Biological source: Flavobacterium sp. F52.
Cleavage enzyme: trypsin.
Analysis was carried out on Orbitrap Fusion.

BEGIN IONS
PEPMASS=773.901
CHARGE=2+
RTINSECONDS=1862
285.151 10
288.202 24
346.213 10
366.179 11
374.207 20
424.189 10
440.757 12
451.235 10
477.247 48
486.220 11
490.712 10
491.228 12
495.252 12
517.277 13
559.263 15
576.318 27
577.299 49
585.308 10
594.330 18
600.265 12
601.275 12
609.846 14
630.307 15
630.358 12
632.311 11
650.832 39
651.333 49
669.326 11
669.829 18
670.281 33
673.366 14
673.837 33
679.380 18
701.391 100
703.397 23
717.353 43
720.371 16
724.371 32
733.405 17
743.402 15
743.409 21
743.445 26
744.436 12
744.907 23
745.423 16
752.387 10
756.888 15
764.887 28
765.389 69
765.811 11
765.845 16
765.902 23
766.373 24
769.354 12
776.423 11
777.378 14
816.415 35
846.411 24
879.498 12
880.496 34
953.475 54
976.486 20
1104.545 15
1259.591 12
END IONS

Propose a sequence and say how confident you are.
VFFTVHDPTTLNR
Probability correct: 0.99

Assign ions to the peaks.
701.391 y6, 816.415 y7, 953.475 y8, 477.247 y8^2, 577.299 y10^2, 650.832 y11^2, 724.371 y12^2, 495.252 b4, 594.330 b5, 846.411 b7, 576.318 b5-H2O, 764.887 prec-H2O^2, 765.389 prec-NH3^2, 651.333 y11^2 iso1

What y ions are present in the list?
y6, y7, y8, y10, y11 and y12.